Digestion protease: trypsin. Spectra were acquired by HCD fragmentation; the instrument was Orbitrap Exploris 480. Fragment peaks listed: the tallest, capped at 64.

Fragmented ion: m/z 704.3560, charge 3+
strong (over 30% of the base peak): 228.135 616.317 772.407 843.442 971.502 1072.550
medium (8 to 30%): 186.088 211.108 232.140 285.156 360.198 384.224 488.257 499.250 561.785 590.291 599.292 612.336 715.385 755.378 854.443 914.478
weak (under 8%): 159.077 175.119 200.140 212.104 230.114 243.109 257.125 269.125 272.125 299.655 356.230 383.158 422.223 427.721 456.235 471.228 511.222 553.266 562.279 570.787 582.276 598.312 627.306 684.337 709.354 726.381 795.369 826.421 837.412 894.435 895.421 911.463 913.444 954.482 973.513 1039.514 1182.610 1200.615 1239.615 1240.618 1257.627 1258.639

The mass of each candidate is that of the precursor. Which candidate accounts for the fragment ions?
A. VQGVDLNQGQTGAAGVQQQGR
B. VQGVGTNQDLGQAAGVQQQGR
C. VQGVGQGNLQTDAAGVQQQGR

A. Match counts for b and y ions: 23 for A, 13 for B and 13 for C.

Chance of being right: 99%
Fragment ions:
| m/z | ion |
|---|---|
| 175.119 | y1 |
| 232.140 | y2 |
| 360.198 | y3 |
| 488.257 | y4 |
| 616.317 | y5 |
| 715.385 | y6 |
| 772.407 | y7 |
| 843.442 | y8 |
| 422.223 | y8++ |
| 914.478 | y9 |
| 971.502 | y10 |
| 1072.550 | y11 |
| 1200.615 | y12 |
| 1257.627 | y13 |
| 228.135 | b2 |
| 285.156 | b3 |
| 384.224 | b4 |
| 499.250 | b5 |
| 612.336 | b6 |
| 726.381 | b7 |
| 854.443 | b8 |
| 911.463 | b9 |
| 1039.514 | b10 |
| 471.228 | y4-NH3 |
| 599.292 | y5-NH3 |
| 755.378 | y7-NH3 |
| 826.421 | y8-NH3 |
| 954.482 | y10-NH3 |
| 1239.615 | y13-H2O |
| 684.337 | y14-H2O++ |
| 211.108 | b2-NH3 |
| 709.354 | b7-NH3 |
| 837.412 | b8-NH3 |
| 894.435 | b9-NH3 |
| 200.140 | a2 |
| 356.230 | a4 |
| 159.077 | int. TG |
| 186.088 | int. QG |
| 212.104 | int. QT-H2O |
| 230.114 | int. QT |
| 243.109 | int. NQ |
| 257.125 | int. QQ |
| 272.125 | int. GVD |
| 1240.618 | y13-H2O iso1 |
| 1258.639 | y13 iso1 |